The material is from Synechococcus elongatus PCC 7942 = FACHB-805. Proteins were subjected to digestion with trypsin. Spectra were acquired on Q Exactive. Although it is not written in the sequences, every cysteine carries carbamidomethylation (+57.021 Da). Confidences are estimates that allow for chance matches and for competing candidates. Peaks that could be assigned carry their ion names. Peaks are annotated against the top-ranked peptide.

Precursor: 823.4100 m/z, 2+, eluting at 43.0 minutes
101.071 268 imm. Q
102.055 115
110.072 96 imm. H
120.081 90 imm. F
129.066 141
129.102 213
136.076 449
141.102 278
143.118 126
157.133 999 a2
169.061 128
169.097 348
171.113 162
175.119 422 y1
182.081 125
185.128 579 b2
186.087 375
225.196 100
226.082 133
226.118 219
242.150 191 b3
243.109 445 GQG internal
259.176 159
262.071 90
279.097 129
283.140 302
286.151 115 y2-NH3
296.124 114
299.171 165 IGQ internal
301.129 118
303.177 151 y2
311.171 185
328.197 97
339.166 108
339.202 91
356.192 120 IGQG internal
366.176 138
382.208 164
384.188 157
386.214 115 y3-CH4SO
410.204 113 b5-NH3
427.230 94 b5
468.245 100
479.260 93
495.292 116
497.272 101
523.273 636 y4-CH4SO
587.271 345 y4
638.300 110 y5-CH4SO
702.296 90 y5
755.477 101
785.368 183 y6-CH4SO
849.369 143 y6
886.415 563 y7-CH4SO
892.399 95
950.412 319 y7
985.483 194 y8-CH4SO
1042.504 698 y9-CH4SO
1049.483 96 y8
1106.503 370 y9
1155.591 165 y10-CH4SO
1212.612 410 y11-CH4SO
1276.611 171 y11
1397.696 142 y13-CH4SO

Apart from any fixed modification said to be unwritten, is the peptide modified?
Yes. On the peptide: oxidation on M13.

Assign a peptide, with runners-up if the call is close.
{"AIGQGLGVTFDHM[Oxidation]QR": 0.98}

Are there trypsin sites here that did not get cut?
The peptide contains none.

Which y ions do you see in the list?
y1, y2, y4, y5, y6, y7, y8, y9 and y11.